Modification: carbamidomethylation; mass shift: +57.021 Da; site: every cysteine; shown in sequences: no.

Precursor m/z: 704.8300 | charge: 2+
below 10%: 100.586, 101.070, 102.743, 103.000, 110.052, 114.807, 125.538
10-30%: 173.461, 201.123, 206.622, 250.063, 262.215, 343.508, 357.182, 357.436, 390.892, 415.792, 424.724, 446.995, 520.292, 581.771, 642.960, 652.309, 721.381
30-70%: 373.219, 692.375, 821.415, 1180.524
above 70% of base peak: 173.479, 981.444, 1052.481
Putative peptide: VEQACETAFPTR, probability 99%
PTMs: only the fixed ones | Molecular formula: C59H93N17O21S | Monoisotopic mass: 1407.6453 Da | Error: +0.1 ppm | Cleavages seen: 7 of 11 | Protein: Squalene synthase (erg9, B6K101) | Residues: 369-380 | Precursor neutral mass: 1407.645 Da
What each peak is: {"373.219": "y3 +PTR", "520.292": "y4 +F", "692.375": "y6 +TA", "821.415": "y7 +E", "981.444": "y8 +C", "1052.481": "y9 +A", "1180.524": "y10 +Q", "357.182": "b3 +VEQ", "581.771": "y10-H2O++", "201.123": "a2", "101.070": "immonium Q"}

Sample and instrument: The specimen is from Schizosaccharomyces japonicus. Conditions of this sample: material: vegetative cells; genotype: parental strain (untagged); treatment: no bait (parental control); extract: streptavidin enrichment of biotinylated proteins. Digest: trypsin. The peptide ions were fragmented by HCD; the mass spectrometer was Orbitrap Fusion.